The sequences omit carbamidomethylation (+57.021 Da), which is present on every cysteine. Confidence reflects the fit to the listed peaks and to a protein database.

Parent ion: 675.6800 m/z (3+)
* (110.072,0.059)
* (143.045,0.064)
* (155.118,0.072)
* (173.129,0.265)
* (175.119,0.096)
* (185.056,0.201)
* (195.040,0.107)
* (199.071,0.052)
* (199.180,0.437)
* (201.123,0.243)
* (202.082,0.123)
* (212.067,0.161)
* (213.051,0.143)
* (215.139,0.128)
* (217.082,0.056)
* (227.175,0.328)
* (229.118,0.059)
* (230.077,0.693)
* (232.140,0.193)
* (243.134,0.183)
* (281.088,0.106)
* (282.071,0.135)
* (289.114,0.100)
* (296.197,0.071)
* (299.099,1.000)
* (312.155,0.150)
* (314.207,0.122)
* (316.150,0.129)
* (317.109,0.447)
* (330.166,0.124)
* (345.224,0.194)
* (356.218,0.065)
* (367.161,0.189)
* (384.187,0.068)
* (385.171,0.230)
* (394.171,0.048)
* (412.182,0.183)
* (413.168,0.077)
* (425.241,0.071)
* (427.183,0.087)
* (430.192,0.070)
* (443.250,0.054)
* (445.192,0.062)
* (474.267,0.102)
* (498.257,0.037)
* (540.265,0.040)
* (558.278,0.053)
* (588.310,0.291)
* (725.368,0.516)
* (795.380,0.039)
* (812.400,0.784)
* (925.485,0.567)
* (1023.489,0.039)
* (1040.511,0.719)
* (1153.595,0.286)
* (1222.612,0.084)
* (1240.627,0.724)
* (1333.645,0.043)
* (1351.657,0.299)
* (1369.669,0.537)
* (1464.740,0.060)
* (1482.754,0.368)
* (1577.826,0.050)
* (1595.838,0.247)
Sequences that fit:
  DNSILLESLDLSHNEIGR | 55%
  DNSLLLESLDLSHNEIGR | 40%
Neutral mass: 2024.018 Da
Ions assigned (first sequence):
175.119  y1
232.140  y2
345.224  y3
474.267  y4
588.310  y5
725.368  y6
812.400  y7
925.485  y8
1040.511  y9
1153.595  y10
1240.627  y11
1369.669  y12
1482.754  y13
1595.838  y14
230.077  b2
317.109  b3
430.192  b4
795.380  y7-NH3
1023.489  y9-NH3
1222.612  y11-H2O
1351.657  y12-H2O
1464.740  y13-H2O
1577.826  y14-H2O
212.067  b2-H2O
213.051  b2-NH3
299.099  b3-H2O
412.182  b4-H2O
413.168  b4-NH3
202.082  a2
289.114  a3
173.129  internal-SI-CO
199.071  internal-ES-H2O
199.180  internal-IL-CO
201.123  internal-SI
215.139  internal-LE-CO
217.082  internal-ES
227.175  internal-IL
229.118  internal-LD
243.134  internal-LE
296.197  internal-SIL-H2O
312.155  internal-LES-H2O
314.207  internal-SIL
316.150  internal-SLD
330.166  internal-LES
356.218  internal-LLE
443.250  internal-LLES
445.192  internal-ESLD
110.072  immonium H

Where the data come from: The study covers Spodoptera frugiperda and Trichoplusia ni. Recorded for this sample: strain: Sf21; material: cells; extract: tryptic peptides, high pH reversed-phase prefractionated; method: MaxQuant Andromeda peak list, HCD FTMS. Digested with trypsin. Note that fragments of known charge are reported as if singly charged.